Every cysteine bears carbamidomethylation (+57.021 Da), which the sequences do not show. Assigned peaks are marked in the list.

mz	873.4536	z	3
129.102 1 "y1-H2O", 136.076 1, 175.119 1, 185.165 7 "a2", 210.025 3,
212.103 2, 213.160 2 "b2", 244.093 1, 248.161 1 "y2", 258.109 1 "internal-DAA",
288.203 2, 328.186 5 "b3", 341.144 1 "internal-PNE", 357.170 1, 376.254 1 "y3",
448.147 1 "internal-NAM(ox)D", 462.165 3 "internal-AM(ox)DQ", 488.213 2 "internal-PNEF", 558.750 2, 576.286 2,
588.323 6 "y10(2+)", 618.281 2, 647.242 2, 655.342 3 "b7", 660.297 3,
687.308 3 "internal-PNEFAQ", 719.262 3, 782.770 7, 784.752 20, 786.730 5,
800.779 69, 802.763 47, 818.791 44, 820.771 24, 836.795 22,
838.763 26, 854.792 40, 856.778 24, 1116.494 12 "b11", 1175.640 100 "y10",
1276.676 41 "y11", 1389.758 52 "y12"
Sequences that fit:
* LVDAANAM(ox)DQAIITPNEFAQIKTK	0.90
Modified residues: oxidation on M8 | Calculated monoisotopic mass: 2617.3422 Da | Matched intensity: 41% | Backbone bonds with an ion: 9 of 23 | Protein match: YdbS-like PH domain-containing protein (CHLRE_01g025350v5, A0A2K3E6F2) | Residues: 159-182 | Organism: Chlamydomonas reinhardtii | Observed mass: 2617.339 Da | Order not fixed by the main ion series: L1-V2, A4-A7, M8-A11, P15-I21, T23-K24

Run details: Source organism: Chlamydomonas reinhardtii. Conditions of this sample: material: isolated lipid droplets; treatment: nitrogen starvation; genotype: abhd1-1 knockout. Protein cleavage by trypsin. Source instrument: Q Exactive HF.